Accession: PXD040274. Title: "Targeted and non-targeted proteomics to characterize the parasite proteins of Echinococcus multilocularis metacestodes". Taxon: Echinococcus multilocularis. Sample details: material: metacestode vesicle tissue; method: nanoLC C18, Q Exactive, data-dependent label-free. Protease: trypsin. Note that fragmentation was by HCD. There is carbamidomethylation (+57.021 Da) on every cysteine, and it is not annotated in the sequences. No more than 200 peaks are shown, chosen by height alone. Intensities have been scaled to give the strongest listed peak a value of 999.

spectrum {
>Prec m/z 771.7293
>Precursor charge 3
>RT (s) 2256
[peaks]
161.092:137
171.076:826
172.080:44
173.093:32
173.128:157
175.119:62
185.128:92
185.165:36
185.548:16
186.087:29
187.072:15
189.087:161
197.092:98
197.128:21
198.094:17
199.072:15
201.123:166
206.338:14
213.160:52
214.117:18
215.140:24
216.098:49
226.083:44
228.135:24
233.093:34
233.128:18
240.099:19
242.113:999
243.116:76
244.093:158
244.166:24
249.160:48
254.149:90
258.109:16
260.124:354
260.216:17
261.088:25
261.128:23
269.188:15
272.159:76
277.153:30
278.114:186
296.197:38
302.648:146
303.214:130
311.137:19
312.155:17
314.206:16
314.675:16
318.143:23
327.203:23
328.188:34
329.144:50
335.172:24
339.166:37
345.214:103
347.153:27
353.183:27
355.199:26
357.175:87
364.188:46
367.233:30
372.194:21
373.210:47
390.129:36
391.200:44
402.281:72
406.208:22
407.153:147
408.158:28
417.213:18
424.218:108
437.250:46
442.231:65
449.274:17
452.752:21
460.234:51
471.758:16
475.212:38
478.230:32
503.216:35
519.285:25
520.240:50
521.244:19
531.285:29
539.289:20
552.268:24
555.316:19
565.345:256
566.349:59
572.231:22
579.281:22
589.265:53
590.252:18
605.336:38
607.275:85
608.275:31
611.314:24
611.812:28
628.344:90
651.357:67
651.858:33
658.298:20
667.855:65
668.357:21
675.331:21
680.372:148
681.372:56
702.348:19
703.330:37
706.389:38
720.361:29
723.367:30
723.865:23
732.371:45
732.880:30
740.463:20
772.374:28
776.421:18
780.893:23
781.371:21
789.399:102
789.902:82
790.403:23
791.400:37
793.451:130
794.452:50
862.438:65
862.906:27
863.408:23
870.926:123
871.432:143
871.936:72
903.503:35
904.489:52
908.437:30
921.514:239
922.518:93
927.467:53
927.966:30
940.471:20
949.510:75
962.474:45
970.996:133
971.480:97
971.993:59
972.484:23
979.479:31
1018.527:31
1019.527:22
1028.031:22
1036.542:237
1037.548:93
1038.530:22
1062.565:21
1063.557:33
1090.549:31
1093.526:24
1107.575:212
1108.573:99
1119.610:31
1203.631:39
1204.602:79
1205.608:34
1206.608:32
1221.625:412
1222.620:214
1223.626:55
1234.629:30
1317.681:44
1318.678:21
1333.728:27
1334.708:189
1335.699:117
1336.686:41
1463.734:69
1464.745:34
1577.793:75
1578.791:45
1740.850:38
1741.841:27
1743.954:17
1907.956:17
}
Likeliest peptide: STAISLYNELNADQLDYVRK 99%
Chemical formula: C101H161N27O35; Precursor mass error: +0.5 ppm; Matched intensity: 75%; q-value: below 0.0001; From protein: Elongation factor 2 (EmuJ_000865300, A0A068Y960); Organism: Echinococcus multilocularis; Order not shown by the fragments: S1-T2, R19-K20
Identified fragments:
mz,ion
161.092,a2
171.076,b2-18
172.080,b2-18 isotope
173.093,internal-TA
173.128,internal-IS-28
185.128,internal-AI
186.087,internal-NA
187.072,internal-AD
189.087,b2
201.123,internal-IS
216.098,internal-NE-28
226.083,internal-NE-18
228.135,internal-LN
242.113,b3-18
243.116,b3-18 isotope
244.093,internal-NE
249.160,internal-LY-28
254.149,internal-AIS-18
260.124,b3
261.128,b3 isotope
272.159,internal-AIS
277.153,internal-LY
278.114,internal-YN
296.197,internal-ISL-18
303.214,y2
314.206,internal-ISL
339.166,internal-NEL-18
345.214,a4
355.199,b4-18
357.175,internal-NEL
364.188,internal-SLY
373.210,b4
391.200,internal-LYN
402.281,y3
407.153,internal-YNE
408.158,internal-YNE isotope
442.231,b5-18
452.752,y7-17^2+
460.234,b5
478.230,internal-SLYN
520.240,internal-LYNE
521.244,internal-LYNE isotope
555.316,b6-18
565.345,y4
566.349,y4 isotope
611.314,y10^2+
611.812,y10^2+ isotope
667.855,y11^2+
668.357,y11^2+ isotope
680.372,y5
681.372,y5 isotope
723.367,y12-18^2+
723.865,y12-18^2+ isotope
732.371,y12^2+
776.421,y6-17
780.893,y13-17^2+
789.399,y13^2+
789.902,y13^2+ isotope
790.403,y13^2+ 2nd isotope
793.451,y6
794.452,y6 isotope
870.926,y14^2+
871.432,y14^2+ isotope
871.936,y14^2+ 2nd isotope
903.503,y7-18
904.489,y7-17
921.514,y7
922.518,y7 isotope
927.467,y15^2+
927.966,y15^2+ isotope
962.474,y16-17^2+
970.996,y16^2+
979.479,b9
1018.527,y8-18
1019.527,y8-18 isotope
1036.542,y8
1037.548,y8 isotope
1090.549,y9-17
1107.575,y9
1108.573,y9 isotope
1203.631,y10-18
1204.602,y10-17
1205.608,y10-17 isotope
1206.608,y10-17 2nd isotope
1221.625,y10
1222.620,y10 isotope
1223.626,y10 2nd isotope
1317.681,y11-17
1318.678,y11-17 isotope
1334.708,y11
1463.734,y12
1464.745,y12 isotope
1577.793,y13
1578.791,y13 isotope
1740.850,y14
1741.841,y14 isotope